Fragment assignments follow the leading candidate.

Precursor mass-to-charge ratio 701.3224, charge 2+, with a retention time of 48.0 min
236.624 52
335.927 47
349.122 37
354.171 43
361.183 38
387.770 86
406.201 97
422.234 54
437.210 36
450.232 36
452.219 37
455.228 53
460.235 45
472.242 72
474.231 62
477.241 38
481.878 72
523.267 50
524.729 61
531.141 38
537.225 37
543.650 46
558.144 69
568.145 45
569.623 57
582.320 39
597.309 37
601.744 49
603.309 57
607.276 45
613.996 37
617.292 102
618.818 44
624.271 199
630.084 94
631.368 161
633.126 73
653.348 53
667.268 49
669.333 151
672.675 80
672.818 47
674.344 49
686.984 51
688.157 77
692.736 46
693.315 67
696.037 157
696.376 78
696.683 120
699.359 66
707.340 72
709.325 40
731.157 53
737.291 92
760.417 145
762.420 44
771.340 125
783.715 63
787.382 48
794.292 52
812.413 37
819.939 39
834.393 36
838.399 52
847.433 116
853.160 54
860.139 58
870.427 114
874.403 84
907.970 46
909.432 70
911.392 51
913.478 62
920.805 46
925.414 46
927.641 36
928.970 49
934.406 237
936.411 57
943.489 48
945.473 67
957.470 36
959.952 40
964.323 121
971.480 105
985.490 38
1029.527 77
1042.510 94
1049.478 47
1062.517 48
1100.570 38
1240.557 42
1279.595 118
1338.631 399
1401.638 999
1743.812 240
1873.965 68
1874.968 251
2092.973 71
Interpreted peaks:
406.201	y4
450.232	b4-H2O
477.241	y5
624.271	y6
707.340	y7-CH4SO
771.340	y7
925.414	b7
934.406	y8
1401.638	precursor
Sequence: [Gln->pyro-Glu]-QDKIYFM[Oxidation]AGSSR
Estimated probability: 90%
Mods: cyclisation to pyroglutamate on the N-terminus and oxidation on M7; Elemental formula: C61H92N16O20S; Precursor mass error: -6.6 ppm; Bonds covered: 5 of 11; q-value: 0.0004; Protein: Endoplasmin (HSP90B1, P14625); Protein positions: 535-546; Protein's organism: Homo sapiens; Precursor neutral mass: 1400.630 Da; Residues whose order the peaks leave open: Q1-I4, G9-R12

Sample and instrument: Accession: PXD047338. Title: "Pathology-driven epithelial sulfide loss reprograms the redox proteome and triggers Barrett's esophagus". This sample is of Homo sapiens origin. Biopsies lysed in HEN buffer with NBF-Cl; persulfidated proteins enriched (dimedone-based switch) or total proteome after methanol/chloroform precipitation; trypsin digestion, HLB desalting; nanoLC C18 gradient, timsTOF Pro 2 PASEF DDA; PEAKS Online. Proteins were subjected to digestion with trypsin. Spectra were acquired on timsTOF Pro 2.